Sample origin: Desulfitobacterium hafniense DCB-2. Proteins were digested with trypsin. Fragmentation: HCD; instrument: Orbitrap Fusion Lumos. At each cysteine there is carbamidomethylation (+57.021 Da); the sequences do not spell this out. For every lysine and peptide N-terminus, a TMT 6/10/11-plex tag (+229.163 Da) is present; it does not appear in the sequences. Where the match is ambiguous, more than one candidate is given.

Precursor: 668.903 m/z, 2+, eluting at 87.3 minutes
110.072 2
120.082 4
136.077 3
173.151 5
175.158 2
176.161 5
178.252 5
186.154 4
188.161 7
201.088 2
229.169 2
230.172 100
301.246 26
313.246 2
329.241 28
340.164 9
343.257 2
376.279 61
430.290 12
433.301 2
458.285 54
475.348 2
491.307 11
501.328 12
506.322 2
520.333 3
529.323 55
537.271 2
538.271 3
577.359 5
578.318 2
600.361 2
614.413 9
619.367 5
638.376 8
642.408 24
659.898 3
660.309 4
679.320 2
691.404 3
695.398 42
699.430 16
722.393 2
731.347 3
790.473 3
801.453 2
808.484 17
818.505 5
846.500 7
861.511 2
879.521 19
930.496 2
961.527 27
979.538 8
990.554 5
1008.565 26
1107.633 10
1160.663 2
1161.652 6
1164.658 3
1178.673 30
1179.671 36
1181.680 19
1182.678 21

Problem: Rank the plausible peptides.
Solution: VEAIGFDK - firm

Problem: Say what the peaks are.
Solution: 120.082: imm. F, 201.088: int(EA), 230.172: intact tag, 301.246: a1+, 329.241: b1+, 376.279: y1+, 430.290: a2+, 458.285: b2+, 491.307: y2+, 501.328: a3+, 529.323: b3+, 614.413: a4+, 638.376: y3+, 642.408: b4+, 659.898: precursor-H2O++, 695.398: y4+, 699.430: b5+, 790.473: y5-H2O+, 808.484: y5+, 818.505: a6+, 846.500: b6+, 861.511: y6-H2O+, 879.521: y6+, 961.527: b7+, 990.554: y7-H2O+, 1008.565: y7+

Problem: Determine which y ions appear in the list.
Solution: y1, y2, y3, y4, y5, y6 and y7.

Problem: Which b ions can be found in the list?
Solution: b1, b2, b3, b4, b5, b6 and b7.

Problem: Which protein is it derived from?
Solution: Copper-exporting P-type ATPase (Dhaf_3727, B8FRI3), residues 655 to 662.